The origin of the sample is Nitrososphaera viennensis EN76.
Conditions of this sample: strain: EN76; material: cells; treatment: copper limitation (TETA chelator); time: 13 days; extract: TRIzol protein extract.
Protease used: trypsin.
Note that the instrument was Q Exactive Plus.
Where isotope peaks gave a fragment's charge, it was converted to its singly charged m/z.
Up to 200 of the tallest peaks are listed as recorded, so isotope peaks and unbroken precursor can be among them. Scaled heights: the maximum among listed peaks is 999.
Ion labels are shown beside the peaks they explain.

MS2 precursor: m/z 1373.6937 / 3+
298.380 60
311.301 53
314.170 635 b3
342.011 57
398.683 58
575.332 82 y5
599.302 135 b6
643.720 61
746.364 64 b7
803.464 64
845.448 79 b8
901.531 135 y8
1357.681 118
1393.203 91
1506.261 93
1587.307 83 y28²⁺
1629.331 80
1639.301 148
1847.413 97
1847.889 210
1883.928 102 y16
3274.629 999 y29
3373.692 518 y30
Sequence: ALELGDFVTYNLATTVLADEVKDEQHTEDVLNSLEVK (confidence 0.60)
Neutral mass: 4118.059 Da